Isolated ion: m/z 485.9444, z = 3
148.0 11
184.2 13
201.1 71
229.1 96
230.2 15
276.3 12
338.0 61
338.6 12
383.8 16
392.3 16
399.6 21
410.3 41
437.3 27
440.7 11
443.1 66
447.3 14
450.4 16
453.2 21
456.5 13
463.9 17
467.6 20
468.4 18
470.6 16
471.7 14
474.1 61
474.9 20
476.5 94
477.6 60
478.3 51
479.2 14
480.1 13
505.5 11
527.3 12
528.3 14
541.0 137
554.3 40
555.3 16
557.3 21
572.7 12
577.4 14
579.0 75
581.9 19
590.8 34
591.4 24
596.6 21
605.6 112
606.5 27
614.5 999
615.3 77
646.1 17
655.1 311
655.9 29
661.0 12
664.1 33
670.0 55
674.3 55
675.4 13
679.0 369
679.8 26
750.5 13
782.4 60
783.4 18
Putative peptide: VEATRPKPVTTKE
Confidence in the match: 0.99
Other contenders: n/a
Modifications: none | Monoisotopic mass: 1454.8093 Da | Intensity explained: 62% | Backbone bonds with an ion: 8 of 12 | Organism: Bemisia tabaci | Measured neutral mass: 1454.811 Da
Identified fragments:
y11++	614.5
y12++	679.0
b12++	655.1
y11-H2O++	605.6
b2+	229.1
y10++	579.0
b7+	782.4
y6+	674.3
y4+	478.3
b11++	590.8
b5+	557.3
b7+ 13C	783.4
y4+ 13C	479.2
y6+ 13C	675.4

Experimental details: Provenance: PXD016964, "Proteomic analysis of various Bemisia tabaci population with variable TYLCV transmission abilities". The specimen is from Bemisia tabaci. Conditions of this sample: material: whole adult insects; medium: cotton seedlings. Peptides were generated by digestion with trypsin. Acquisition instrument: LTQ Orbitrap Velos. Fragment tolerance: 0.5 m/z.